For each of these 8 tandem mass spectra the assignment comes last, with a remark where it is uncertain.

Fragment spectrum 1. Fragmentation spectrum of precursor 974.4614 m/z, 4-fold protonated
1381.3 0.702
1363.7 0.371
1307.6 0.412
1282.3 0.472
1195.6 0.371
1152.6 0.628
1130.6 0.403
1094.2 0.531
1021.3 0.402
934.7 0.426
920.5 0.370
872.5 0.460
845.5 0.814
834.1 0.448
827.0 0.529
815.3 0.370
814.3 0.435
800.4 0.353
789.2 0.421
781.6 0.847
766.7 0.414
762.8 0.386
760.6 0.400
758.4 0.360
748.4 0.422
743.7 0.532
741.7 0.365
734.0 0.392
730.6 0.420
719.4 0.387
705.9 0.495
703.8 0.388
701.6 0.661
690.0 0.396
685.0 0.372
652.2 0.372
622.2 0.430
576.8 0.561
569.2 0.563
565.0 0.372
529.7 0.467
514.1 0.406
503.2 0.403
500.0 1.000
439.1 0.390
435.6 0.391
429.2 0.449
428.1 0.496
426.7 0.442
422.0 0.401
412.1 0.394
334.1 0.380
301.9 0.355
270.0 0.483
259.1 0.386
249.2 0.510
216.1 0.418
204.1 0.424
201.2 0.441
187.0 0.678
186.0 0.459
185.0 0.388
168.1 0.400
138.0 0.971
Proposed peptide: not identified
Observed mass: 3893.816 Da

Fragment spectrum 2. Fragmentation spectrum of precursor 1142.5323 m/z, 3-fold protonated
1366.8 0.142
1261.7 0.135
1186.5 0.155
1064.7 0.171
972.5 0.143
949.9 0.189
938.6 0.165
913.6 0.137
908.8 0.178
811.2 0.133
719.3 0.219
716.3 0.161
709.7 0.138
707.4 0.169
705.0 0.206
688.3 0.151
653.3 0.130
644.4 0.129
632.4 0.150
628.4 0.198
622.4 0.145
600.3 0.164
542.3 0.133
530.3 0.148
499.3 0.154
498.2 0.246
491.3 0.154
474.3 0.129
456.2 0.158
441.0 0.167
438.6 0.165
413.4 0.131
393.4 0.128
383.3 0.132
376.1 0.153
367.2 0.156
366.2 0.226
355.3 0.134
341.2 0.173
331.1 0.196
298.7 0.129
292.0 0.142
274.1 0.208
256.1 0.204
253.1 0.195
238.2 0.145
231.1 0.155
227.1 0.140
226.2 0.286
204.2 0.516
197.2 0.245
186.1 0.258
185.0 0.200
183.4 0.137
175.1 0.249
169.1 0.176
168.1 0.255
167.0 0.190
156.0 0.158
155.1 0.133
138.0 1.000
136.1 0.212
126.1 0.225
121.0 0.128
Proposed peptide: unassigned
Observed mass: 3424.575 Da

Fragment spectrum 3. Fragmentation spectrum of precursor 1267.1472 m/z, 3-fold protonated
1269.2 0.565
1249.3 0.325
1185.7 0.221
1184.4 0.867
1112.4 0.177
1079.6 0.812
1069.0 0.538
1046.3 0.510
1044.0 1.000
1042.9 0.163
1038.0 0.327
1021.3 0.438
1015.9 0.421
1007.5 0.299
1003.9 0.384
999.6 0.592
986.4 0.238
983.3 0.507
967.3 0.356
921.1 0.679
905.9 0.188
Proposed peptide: no peptide assigned
Observed mass: 3798.420 Da

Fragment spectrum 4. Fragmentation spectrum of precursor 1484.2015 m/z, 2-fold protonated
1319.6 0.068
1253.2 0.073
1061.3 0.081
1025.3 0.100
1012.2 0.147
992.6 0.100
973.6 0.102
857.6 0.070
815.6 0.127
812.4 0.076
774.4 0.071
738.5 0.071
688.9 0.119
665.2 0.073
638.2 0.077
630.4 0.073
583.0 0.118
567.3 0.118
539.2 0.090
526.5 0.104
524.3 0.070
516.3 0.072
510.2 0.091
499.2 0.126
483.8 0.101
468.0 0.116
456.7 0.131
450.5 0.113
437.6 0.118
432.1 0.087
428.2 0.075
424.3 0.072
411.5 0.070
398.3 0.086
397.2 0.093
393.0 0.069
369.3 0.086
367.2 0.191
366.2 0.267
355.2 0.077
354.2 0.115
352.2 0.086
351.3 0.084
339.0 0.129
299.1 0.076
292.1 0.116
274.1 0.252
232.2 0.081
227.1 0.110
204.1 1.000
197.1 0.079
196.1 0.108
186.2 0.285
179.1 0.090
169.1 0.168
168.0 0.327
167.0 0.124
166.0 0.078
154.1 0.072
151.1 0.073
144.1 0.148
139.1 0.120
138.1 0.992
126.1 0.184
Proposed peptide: unassigned
Observed mass: 2966.388 Da

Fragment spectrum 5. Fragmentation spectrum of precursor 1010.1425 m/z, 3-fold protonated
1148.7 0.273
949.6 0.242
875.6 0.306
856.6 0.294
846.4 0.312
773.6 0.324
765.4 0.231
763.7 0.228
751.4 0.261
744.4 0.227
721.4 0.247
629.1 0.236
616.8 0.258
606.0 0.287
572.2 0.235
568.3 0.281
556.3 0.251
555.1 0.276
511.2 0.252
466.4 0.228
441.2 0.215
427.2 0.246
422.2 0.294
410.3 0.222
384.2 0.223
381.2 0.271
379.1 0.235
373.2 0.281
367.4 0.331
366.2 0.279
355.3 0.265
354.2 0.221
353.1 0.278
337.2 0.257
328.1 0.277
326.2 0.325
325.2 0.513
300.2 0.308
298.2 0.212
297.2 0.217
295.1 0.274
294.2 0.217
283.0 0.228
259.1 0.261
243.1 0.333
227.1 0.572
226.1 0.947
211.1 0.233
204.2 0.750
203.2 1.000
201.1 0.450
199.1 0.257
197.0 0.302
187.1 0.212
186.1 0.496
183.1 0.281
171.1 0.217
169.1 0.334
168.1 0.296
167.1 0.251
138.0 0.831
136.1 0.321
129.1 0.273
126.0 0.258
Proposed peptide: unknown
Observed mass: 3027.406 Da

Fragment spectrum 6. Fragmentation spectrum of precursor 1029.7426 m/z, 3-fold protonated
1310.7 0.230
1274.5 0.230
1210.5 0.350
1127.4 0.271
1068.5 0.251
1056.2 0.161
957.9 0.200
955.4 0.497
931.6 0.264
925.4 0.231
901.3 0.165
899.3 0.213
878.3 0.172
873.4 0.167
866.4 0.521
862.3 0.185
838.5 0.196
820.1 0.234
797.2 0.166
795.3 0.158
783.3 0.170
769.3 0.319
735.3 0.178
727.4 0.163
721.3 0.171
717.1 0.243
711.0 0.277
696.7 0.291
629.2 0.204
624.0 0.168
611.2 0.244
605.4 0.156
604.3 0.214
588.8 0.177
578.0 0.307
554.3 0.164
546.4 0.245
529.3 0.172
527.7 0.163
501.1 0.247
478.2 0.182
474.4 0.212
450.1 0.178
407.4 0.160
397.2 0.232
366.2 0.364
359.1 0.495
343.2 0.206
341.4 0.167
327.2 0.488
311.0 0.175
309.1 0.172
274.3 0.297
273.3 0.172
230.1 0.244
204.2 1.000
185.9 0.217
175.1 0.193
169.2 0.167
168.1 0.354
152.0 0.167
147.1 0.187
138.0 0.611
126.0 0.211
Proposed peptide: RTS(ph)PSEGAMANDESAEVM(ox)GDGESAHDSPR with an M+1 precursor
Conf.: 0.75
Also possible: RT(ph)SPSEGAMANDESAEVM(ox)GDGESAHDSPR with an M+1 precursor, 0.20
Protein's organism: Mus musculus | Observed mass: 3086.206 Da (M+1 peak)
Marked peaks (top candidate): 866.4 -> b(8) | 955.4 -> y(9) | 359.1 -> y(3) | 327.2 -> b(3)-H3PO4 | 769.3 -> y(7) | 1127.4 -> y(11) | 931.6 -> b(18)-H3PO4++ | 230.1 -> a(2) | 611.2 -> y(5) | 1274.5 -> y(12) | 899.3 -> b(9)-H3PO4 | 175.1 -> y(1) | 478.2 -> y(9)++ | 450.1 -> b(9)-H3PO4++ or y(8)++ | 554.3 -> y(16)+++ | 795.3 -> b(7)

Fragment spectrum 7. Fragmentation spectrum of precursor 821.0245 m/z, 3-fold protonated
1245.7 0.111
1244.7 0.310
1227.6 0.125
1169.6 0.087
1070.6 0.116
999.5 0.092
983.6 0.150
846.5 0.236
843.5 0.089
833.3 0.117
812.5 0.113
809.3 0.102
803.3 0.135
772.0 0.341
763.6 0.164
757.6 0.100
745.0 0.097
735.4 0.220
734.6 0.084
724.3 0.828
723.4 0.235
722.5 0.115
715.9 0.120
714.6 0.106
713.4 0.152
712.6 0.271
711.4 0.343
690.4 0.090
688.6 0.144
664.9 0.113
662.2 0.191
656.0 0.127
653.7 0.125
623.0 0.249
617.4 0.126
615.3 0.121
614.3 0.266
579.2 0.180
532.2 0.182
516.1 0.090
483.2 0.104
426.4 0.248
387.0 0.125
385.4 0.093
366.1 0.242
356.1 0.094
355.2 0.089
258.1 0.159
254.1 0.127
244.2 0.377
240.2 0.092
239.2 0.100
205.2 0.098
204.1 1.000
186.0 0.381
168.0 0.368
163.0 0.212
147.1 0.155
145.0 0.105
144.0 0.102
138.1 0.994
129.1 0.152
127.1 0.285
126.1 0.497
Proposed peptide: no reliable match
Observed mass: 2460.052 Da

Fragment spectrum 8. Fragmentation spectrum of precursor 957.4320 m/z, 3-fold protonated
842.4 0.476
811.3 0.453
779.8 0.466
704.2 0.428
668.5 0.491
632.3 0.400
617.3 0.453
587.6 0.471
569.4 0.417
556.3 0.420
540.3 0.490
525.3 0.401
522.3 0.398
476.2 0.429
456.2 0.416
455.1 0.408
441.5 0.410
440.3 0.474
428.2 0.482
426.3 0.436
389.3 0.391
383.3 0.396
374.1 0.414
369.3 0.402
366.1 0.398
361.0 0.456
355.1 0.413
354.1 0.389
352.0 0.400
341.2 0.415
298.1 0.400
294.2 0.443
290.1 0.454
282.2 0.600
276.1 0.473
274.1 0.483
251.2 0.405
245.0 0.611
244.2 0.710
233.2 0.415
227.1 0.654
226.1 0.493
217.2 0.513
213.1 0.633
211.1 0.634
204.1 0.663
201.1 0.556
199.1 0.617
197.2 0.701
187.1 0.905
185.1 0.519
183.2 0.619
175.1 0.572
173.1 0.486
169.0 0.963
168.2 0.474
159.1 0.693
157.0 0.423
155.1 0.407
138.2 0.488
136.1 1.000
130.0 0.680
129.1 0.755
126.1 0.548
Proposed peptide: not identified
Observed mass: 2869.274 Da

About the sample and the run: Biological source: Mus musculus. Measurements were performed with Orbitrap Fusion Lumos as the instrument. Fragment masses are of low resolution, good to about 0.5 m/z.